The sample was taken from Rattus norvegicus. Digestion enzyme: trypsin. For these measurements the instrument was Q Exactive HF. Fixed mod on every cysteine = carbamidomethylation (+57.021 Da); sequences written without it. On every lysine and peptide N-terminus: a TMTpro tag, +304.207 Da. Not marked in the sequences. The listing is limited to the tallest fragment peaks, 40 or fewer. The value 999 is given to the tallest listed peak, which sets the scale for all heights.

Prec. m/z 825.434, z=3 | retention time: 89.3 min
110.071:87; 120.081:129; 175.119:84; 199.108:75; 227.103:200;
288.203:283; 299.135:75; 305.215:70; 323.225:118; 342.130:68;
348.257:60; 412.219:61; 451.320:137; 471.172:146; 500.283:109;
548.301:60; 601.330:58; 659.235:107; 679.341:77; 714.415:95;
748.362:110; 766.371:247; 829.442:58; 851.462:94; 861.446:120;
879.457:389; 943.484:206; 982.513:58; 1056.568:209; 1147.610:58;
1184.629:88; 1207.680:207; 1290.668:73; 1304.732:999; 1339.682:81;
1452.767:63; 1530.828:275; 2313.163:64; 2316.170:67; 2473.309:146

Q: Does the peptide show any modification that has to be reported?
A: No modifications to list.

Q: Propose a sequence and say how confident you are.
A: ENMSLPSNLQLNDLTPDIR
Confidence: very high, 99%

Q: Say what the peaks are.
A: 175.119 = y1; 288.203 = y2; 299.135 = internal PSN; 305.215 = intact tag; 412.219 = internal LPSN; 500.283 = y4; 548.301 = b2; 601.330 = y5; 679.341 = b3; 714.415 = y6; 748.362 = b4-H2O; 766.371 = b4; 829.442 = y7; 851.462 = a5; 861.446 = b5-H2O; 879.457 = b5; 943.484 = y8; 1056.568 = y9; 1184.629 = y10; 1290.668 = b9

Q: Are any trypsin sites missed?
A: No, none.

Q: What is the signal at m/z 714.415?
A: The ion observed at m/z 714.415 is y6. It represents the last 6 residues (LTPDIR), charge 1+.

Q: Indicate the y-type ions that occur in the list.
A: y1, y2, y4, y5, y6, y7, y8, y9 and y10.